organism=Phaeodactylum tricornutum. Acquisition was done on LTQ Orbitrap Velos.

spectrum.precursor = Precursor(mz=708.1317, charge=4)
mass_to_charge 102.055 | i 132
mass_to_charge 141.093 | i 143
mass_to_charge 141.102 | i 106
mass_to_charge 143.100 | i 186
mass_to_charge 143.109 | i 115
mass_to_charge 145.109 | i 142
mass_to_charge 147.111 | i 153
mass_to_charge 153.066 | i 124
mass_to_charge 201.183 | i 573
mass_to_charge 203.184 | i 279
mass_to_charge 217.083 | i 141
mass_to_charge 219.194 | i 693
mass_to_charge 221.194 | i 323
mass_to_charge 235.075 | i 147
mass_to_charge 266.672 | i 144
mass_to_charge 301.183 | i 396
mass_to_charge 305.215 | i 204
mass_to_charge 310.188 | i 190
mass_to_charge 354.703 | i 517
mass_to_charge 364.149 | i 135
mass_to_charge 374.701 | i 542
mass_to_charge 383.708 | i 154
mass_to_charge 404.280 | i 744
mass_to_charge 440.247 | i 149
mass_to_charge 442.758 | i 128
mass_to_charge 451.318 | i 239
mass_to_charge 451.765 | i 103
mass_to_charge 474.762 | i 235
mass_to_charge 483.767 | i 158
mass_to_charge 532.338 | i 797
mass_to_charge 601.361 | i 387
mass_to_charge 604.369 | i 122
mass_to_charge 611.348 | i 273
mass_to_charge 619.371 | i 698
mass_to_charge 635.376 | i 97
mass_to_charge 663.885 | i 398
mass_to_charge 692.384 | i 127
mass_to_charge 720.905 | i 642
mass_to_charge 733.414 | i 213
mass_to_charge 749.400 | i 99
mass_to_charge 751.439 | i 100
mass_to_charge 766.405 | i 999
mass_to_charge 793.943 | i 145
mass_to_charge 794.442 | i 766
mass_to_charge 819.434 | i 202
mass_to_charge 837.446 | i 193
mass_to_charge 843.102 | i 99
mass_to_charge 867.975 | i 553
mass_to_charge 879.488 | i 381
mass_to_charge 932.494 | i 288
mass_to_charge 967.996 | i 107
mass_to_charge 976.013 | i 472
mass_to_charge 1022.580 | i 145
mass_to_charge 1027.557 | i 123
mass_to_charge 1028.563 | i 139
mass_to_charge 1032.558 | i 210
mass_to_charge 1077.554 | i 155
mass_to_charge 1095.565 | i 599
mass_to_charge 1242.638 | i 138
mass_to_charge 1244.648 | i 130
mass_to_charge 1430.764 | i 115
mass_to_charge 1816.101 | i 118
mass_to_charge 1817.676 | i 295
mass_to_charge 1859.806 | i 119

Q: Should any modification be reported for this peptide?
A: Yes, the peptide bears an iTRAQ 8-plex tag on the N-terminus, oxidation on M4, an iTRAQ 8-plex tag on K12, carbamidomethylation on C15 and an iTRAQ 8-plex tag on K16.

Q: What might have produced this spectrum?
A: (+304.21)-VQSM(+15.99)LSEFFNGK(+304.21)EPC(+57.02)K(+304.21) - confident

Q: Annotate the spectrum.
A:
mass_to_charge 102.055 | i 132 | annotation imm(E)
mass_to_charge 141.093 | i 143 | annotation unknown
mass_to_charge 141.102 | i 106 | annotation unknown
mass_to_charge 143.100 | i 186 | annotation unknown
mass_to_charge 143.109 | i 115 | annotation unknown
mass_to_charge 145.109 | i 142 | annotation unknown
mass_to_charge 147.111 | i 153 | annotation unknown
mass_to_charge 153.066 | i 124 | annotation unknown
mass_to_charge 201.183 | i 573 | annotation unknown
mass_to_charge 203.184 | i 279 | annotation unknown
mass_to_charge 217.083 | i 141 | annotation int(SE)
mass_to_charge 219.194 | i 693 | annotation unknown
mass_to_charge 221.194 | i 323 | annotation unknown
mass_to_charge 235.075 | i 147 | annotation int(SM(+15.99))
mass_to_charge 266.672 | i 144 | annotation unknown
mass_to_charge 301.183 | i 396 | annotation unknown
mass_to_charge 305.215 | i 204 | annotation intact tag
mass_to_charge 310.188 | i 190 | annotation unknown
mass_to_charge 354.703 | i 517 | annotation y(3)²⁺
mass_to_charge 364.149 | i 135 | annotation int(SEF)
mass_to_charge 374.701 | i 542 | annotation unknown
mass_to_charge 383.708 | i 154 | annotation unknown
mass_to_charge 404.280 | i 744 | annotation b(1)
mass_to_charge 440.247 | i 149 | annotation unknown
mass_to_charge 442.758 | i 128 | annotation unknown
mass_to_charge 451.318 | i 239 | annotation y(1)
mass_to_charge 451.765 | i 103 | annotation unknown
mass_to_charge 474.762 | i 235 | annotation unknown
mass_to_charge 483.767 | i 158 | annotation unknown
mass_to_charge 532.338 | i 797 | annotation b(2)
mass_to_charge 601.361 | i 387 | annotation b(3)-H2O
mass_to_charge 604.369 | i 122 | annotation int(NGK(+304.21))
mass_to_charge 611.348 | i 273 | annotation y(2)
mass_to_charge 619.371 | i 698 | annotation b(3)
mass_to_charge 635.376 | i 97 | annotation y(5)²⁺
mass_to_charge 663.885 | i 398 | annotation y(6)²⁺
mass_to_charge 692.384 | i 127 | annotation unknown
mass_to_charge 720.905 | i 642 | annotation y(7)²⁺
mass_to_charge 733.414 | i 213 | annotation int(NGK(+304.21)E)
mass_to_charge 749.400 | i 99 | annotation unknown
mass_to_charge 751.439 | i 100 | annotation int(FNGK(+304.21))
mass_to_charge 766.405 | i 999 | annotation b(4)
mass_to_charge 793.943 | i 145 | annotation unknown
mass_to_charge 794.442 | i 766 | annotation y(8)²⁺
mass_to_charge 819.434 | i 202 | annotation y(4)-H2O
mass_to_charge 837.446 | i 193 | annotation y(4)
mass_to_charge 843.102 | i 99 | annotation unknown
mass_to_charge 867.975 | i 553 | annotation y(9)²⁺
mass_to_charge 879.488 | i 381 | annotation b(5)
mass_to_charge 932.494 | i 288 | annotation y(10)²⁺
mass_to_charge 967.996 | i 107 | annotation unknown
mass_to_charge 976.013 | i 472 | annotation y(11)²⁺
mass_to_charge 1022.580 | i 145 | annotation unknown
mass_to_charge 1027.557 | i 123 | annotation unknown
mass_to_charge 1028.563 | i 139 | annotation unknown
mass_to_charge 1032.558 | i 210 | annotation y(12)²⁺
mass_to_charge 1077.554 | i 155 | annotation b(7)-H2O
mass_to_charge 1095.565 | i 599 | annotation b(7)
mass_to_charge 1242.638 | i 138 | annotation b(8)
mass_to_charge 1244.648 | i 130 | annotation unknown
mass_to_charge 1430.764 | i 115 | annotation unknown
mass_to_charge 1816.101 | i 118 | annotation unknown
mass_to_charge 1817.676 | i 295 | annotation unknown
mass_to_charge 1859.806 | i 119 | annotation unknown

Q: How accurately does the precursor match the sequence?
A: The computed m/z is 708.1315; the error is therefore +0.3 ppm.

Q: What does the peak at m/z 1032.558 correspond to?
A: The peak at m/z 1032.558 is assigned to y(12)²⁺, which represents the last 12 residues (LSEFFNGKEPCK), charge 2+.

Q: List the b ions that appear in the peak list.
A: b1, b2, b3, b4, b5, b7 and b8.

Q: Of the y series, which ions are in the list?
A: y1, y2, y3, y4, y5, y6, y7, y8, y9, y10, y11 and y12.